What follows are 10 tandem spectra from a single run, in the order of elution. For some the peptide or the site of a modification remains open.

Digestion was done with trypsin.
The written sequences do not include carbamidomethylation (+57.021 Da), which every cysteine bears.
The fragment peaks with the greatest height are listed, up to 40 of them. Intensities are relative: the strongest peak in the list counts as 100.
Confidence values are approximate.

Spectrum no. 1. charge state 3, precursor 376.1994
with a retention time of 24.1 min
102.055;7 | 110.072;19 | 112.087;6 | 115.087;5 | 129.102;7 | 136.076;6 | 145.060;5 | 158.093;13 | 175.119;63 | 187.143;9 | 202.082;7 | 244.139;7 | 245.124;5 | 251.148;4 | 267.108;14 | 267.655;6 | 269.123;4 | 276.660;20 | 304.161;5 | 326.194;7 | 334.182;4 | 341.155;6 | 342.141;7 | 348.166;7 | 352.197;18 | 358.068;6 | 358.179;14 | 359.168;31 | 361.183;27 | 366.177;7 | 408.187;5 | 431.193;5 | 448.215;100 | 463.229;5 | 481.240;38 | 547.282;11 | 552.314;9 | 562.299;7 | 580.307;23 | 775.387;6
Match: TLHEVVSGER
Posterior probability: 99%
Mass error: -1.3 ppm
Explained intensity: 74%
Annotated peaks: 448.22 y4, 175.12 y1, 481.24 b4, 361.18 y3, 580.31 b5, 110.07 immonium H, 352.20 b3, 267.11 int HE, 158.09 y1-NH3, 547.28 y5, 552.31 a5, 187.14 a2, 562.30 b5-H2O, 366.18 int HEV, 102.06 immonium E, 348.17 int HEV-H2O, 775.39 y7, 112.09 immonium R-NH3, 463.23 b4-H2O, 304.16 y2, 145.06 int SG, 431.19 y4-NH3, 251.15 int LH, 334.18 b3-H2O

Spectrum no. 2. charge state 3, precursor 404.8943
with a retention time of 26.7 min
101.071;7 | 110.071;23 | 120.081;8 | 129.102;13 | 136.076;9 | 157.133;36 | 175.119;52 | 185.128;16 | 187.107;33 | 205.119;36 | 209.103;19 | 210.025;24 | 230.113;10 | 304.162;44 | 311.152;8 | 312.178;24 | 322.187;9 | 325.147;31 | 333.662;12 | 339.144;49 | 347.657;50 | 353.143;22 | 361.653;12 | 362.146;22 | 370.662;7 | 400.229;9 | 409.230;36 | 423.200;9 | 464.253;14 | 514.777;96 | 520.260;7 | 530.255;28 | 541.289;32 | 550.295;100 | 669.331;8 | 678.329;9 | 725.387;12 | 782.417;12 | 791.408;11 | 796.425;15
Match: LATQLRPEER
Posterior probability: 99%
Mass error: -1.0 ppm
Explained intensity: 48%
Annotated peaks: 550.30 y9²⁺, 514.78 y8²⁺, 175.12 y1, 304.16 y2, 157.13 a2, 541.29 y9-H2O²⁺, 530.26 y4, 185.13 b2, 464.25 y7²⁺, 782.42 y6-NH3, 230.11 int TQ, 400.23 y6²⁺, 669.33 y5-NH3, 101.07 immonium Q

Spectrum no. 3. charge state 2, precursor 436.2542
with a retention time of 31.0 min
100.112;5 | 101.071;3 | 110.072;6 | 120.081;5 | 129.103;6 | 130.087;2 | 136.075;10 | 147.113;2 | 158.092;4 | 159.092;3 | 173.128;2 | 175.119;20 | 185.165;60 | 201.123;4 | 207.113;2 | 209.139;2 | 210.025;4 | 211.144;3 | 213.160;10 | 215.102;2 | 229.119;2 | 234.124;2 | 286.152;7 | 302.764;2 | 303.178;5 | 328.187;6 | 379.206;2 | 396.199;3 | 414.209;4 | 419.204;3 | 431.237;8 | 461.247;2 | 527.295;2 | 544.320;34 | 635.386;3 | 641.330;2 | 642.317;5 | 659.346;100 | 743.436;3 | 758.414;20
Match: LVDQLQR
Posterior probability: 85%
Mass error: +1.8 ppm
Explained intensity: 75%
Annotated peaks: 659.35 y5, 185.17 a2, 544.32 y4, 175.12 y1, 758.41 y6, 213.16 b2, 286.15 y2-NH3, 328.19 b3, 303.18 y2, 642.32 y5-NH3, 158.09 y1-NH3, 101.07 immonium Q, 527.30 y4-NH3, 215.10 int VD

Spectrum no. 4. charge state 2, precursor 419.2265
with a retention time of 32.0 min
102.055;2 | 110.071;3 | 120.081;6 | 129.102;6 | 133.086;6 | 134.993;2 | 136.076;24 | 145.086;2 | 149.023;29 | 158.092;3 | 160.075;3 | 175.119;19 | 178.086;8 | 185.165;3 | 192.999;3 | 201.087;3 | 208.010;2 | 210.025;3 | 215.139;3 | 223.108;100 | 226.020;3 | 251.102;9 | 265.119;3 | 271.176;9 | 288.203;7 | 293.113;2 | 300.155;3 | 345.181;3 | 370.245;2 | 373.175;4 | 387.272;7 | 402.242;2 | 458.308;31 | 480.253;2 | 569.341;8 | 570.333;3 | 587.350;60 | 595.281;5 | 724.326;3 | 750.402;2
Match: SYEAVIR
Posterior probability: 99%
Mass error: -0.9 ppm
Explained intensity: 73%
Annotated peaks: 223.11 a2, 587.35 y5, 458.31 y4, 136.08 immonium Y, 175.12 y1, 271.18 y2-NH3, 251.10 b2, 569.34 y5-H2O, 387.27 y3, 288.20 y2, 158.09 y1-NH3, 300.16 int EAV, 201.09 int EA, 265.12 int YE-CO, 293.11 int YE, 102.06 immonium E, 370.25 y3-NH3

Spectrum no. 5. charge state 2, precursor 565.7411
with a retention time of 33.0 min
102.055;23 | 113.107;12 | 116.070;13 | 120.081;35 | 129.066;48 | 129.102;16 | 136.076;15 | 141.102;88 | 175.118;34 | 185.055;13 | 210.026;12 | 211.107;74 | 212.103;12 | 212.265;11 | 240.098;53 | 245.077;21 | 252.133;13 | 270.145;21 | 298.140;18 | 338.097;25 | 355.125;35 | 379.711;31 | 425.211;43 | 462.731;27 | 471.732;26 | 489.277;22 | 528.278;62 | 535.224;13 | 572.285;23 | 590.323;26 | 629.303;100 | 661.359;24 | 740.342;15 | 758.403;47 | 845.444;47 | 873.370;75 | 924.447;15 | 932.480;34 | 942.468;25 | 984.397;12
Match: EQDEGFSYR
Posterior probability: 95%
Mass error: +0.0 ppm
Explained intensity: 37%
Annotated peaks: 629.30 y5, 873.37 y7, 240.10 b2-H2O, 425.21 y3, 355.13 b3-H2O, 120.08 immonium F, 175.12 y1, 572.29 y4, 102.06 a1, 136.08 immonium Y, 740.34 y6-H2O, 984.40 y8-NH3

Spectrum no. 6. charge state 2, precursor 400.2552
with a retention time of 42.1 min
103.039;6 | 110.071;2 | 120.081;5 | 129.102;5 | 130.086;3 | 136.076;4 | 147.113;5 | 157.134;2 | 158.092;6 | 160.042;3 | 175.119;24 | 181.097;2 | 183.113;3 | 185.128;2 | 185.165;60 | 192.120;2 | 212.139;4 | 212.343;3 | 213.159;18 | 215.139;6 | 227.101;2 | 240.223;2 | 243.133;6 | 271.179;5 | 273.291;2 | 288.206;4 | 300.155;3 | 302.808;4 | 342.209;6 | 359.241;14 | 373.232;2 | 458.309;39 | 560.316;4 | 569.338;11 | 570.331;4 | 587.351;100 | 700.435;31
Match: VLEVALR
Posterior probability: 50%
Other contenders: VIEVAIR (prob. 50%)
Mass alone cannot separate the I and L versions.
Annotated peaks under the best match: 587.35 y5, 185.17 a2, 458.31 y4, 700.44 y6, 175.12 y1, 213.16 b2, 359.24 y3, 569.34 y5-H2O, 243.13 int LE, 215.14 int LE-CO, 158.09 y1-NH3, 271.18 y2-NH3, 288.21 y2, 300.16 int EVA, 185.13 int AL, 157.13 int AL-CO

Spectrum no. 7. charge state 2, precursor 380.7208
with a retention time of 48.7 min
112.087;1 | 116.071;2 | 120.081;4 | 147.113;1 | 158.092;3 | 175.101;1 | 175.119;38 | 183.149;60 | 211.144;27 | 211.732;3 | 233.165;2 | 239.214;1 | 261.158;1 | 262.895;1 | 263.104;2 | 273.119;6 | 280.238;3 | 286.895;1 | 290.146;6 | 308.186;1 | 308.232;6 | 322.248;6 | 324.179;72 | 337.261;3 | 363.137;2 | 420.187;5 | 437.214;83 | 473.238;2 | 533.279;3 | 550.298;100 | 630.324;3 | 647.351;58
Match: LPGAQFK
Posterior probability: 35%
Annotated peaks: 550.30 y5, 324.18 y6²⁺, 183.15 a2, 647.35 y6, 211.14 b2, 120.08 immonium F, 630.32 y6-NH3, 147.11 y1

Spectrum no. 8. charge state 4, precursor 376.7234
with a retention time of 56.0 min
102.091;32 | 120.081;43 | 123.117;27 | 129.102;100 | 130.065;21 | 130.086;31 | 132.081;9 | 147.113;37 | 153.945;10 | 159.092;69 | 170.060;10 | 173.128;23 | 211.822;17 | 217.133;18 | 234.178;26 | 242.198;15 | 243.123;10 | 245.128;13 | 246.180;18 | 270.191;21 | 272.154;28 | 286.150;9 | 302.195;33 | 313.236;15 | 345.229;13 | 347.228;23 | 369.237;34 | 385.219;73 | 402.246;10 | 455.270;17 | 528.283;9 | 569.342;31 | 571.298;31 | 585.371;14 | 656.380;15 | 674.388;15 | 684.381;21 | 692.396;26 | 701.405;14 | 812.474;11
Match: RLDWIKPFTTVK
Posterior probability: 99%
Mass error: +2.4 ppm
Explained intensity: 61%
Annotated peaks: 129.10 y1-H2O, 385.22 b3, 159.09 immonium W, 120.08 immonium F, 147.11 y1, 571.30 b4, 130.09 y1-NH3, 692.40 y6, 347.23 y3, 270.19 b2, 684.38 b5, 246.18 y2, 217.13 int PF-CO, 455.27 b7²⁺, 242.20 a2, 674.39 y11²⁺, 245.13 int PF, 812.47 b6, 286.15 b4²⁺, 528.28 int LDWI

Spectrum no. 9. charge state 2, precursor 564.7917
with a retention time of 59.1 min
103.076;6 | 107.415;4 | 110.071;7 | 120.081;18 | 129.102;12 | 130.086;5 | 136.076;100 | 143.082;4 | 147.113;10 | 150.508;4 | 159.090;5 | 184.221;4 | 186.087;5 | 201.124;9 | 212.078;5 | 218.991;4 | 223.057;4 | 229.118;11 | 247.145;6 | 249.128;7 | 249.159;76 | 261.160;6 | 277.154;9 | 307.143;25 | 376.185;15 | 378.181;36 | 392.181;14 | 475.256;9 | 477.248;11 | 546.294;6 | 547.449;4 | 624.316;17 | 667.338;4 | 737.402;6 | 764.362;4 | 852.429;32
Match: YIDIFVACK
Posterior probability: 99%
Mass error: +0.3 ppm
Explained intensity: 85%
Annotated peaks: 136.08 immonium Y, 249.16 a2, 378.18 y3, 852.43 y7, 307.14 y2, 120.08 immonium F, 624.32 y5, 376.19 int DIF, 392.18 b3, 129.10 y1-H2O, 477.25 y4, 229.12 int ID, 147.11 y1, 277.15 b2, 475.26 int DIFV, 201.12 int ID-CO, 737.40 y6, 247.15 int FV, 261.16 int IF, 130.09 y1-NH3

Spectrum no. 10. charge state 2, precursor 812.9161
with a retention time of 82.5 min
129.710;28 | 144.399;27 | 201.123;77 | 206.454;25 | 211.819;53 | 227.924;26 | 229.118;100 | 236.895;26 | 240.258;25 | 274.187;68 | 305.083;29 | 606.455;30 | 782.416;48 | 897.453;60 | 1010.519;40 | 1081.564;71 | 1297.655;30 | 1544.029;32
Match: DLVSEALDVFFDVR
Posterior probability: 99%
Mass error: +2.0 ppm
Explained intensity: 62%
Annotated peaks: 229.12 b2, 201.12 a2, 1081.56 y9, 274.19 y2, 897.45 y7, 782.42 y6, 1010.52 y8, 1297.66 y11